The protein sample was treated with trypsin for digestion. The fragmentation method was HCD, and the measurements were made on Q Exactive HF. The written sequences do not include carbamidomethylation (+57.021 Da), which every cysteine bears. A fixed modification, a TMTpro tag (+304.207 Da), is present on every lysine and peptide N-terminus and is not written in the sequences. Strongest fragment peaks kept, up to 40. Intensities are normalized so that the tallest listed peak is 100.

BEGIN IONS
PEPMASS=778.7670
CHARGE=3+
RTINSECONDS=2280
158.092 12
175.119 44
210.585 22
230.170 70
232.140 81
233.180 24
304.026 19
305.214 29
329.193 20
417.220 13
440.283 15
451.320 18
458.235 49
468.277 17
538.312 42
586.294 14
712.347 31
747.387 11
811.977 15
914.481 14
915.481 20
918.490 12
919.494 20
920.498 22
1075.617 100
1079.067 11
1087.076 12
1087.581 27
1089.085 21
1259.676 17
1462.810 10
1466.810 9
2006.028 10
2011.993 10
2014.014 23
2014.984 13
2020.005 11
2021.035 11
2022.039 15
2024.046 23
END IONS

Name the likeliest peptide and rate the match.
YEDKDGKQPEGR
Chance of being right: 99%
Next best: none

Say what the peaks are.
1075.617 y(7), 232.140 y(2), 458.235 y(4), 175.119 y(1), 538.312 y(7)^2, 712.347 b(3), 305.214 whole tag, 1259.676 b(5), 468.277 b(1), 440.283 a(1), 811.977 y(9)^2, 586.294 y(5), 158.092 y(1)-NH3